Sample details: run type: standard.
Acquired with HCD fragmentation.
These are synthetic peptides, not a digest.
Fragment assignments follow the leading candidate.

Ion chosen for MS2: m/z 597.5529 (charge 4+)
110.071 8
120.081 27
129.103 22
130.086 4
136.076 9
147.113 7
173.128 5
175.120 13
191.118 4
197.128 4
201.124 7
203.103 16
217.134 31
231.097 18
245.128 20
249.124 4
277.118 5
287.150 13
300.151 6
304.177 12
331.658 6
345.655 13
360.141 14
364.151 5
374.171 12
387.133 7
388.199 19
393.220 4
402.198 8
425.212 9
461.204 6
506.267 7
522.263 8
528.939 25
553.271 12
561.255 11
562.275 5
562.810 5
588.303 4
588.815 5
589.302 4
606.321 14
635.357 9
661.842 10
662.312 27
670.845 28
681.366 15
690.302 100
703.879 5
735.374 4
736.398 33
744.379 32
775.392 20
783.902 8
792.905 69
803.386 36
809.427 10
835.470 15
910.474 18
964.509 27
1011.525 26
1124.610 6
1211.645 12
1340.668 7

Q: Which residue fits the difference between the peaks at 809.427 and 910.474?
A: The gap is 101.047, which matches threonine (T), residue mass 101.048.

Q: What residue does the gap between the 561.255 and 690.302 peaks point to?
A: A difference of 129.047 is observed; it matches glutamate (E), residue mass 129.043.

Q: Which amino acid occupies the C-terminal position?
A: R, that is, arginine.

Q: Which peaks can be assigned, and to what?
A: 175.120 y1 +R, 425.212 y3 +SY, 553.271 y4 +Q, 681.366 y5 +K, 809.427 y6 +Q, 910.474 y7 +T, 1011.525 y8 +T, 506.267 y8^2, 1124.610 y9 +L, 562.810 y9^2, 1211.645 y10 +S, 606.321 y10^2, 1340.668 y11 +E, 670.845 y11^2, 744.379 y12^2 +F, 792.905 y13^2 +P, 528.939 y13^3, 304.177 b2 +FR, 561.255 b4 +PC(+57.02), 690.302 b5 +E, 345.655 b5^2, 803.386 b6 +I, 402.198 b6^2, 661.842 y11-H2O^2, 735.374 y12-H2O^2, 783.902 y13-H2O^2, 287.150 b2-NH3, 662.312 a5, 775.392 a6, 173.128 int SL-CO, 201.124 int SL, 203.103 int TT, 217.134 int PF-CO, 245.128 int PF, 249.124 int FE-CO, 277.118 int FE, 364.151 int FES, 374.171 int PFE, 387.133 int PC(+57.02)E, 461.204 int PFES, 120.081 F immonium, 136.076 Y immonium

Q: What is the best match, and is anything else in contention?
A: FRPC(+57.02)EIPFESLTTQKQSYR (confidence 0.99)